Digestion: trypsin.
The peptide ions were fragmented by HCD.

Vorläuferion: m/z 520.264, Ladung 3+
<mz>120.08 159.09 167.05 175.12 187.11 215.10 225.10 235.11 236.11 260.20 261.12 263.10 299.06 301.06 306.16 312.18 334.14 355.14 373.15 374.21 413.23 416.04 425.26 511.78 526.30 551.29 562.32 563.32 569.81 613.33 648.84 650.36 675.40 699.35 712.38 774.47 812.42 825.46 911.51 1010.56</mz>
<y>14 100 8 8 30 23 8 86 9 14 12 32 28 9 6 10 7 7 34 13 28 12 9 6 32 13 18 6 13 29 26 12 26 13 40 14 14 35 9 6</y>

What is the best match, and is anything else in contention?
* DFASSGGYVLHLHR (secure)

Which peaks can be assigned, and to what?
Imm-F 120.08, y1 175.12, a2 235.11, a2 iso1 236.11, b2 263.10, y2 312.18, b3 334.14, y3 425.26, y9^2 526.30, y4 562.32, y10^2 569.81, y11^2 613.33, y12^2 648.84, y5 675.40, y6 774.47

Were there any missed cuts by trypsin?
It has none.

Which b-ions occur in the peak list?
b2 and b3.